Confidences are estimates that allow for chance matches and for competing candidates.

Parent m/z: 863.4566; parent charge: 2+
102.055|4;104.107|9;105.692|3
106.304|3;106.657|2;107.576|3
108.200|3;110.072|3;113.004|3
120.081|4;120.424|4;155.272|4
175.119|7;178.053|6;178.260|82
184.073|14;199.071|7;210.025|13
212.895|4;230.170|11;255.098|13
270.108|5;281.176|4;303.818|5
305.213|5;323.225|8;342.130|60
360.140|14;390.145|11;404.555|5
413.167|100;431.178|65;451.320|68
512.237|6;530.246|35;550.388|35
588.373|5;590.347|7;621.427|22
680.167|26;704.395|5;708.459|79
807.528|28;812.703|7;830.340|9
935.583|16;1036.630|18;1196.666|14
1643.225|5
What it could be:
1. [Acetyl]-TESAVC[Carbamidomethyl]TGAVSAVK[TMTpro]: very strong
Monoisotopic mass: 1724.8939 Da
Stretches of unproven order: T1-S3, G8-A9
Fragment ions:
Imm-E: 102.055
b2-H2O: 255.098
tag ion: 305.213
b3-H2O: 342.130
b3: 360.140
int. C[Carbamidomethyl]TGA: 390.145
b4-H2O: 413.167
b4: 431.178
y1: 451.320
b5-H2O: 512.237
b5: 530.246
y2: 550.388
y3: 621.427
y4: 708.459
y5: 807.528
b8-H2O: 830.340
y7: 935.583
y8: 1036.630
y9: 1196.666

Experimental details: Sample organism: Mus musculus. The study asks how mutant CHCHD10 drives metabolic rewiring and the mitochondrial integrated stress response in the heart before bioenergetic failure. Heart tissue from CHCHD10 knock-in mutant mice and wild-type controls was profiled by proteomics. Sample conditions: material: heart. Proteins were subjected to digestion with trypsin. Fragmentation by HCD; spectra measured on Orbitrap Fusion Lumos.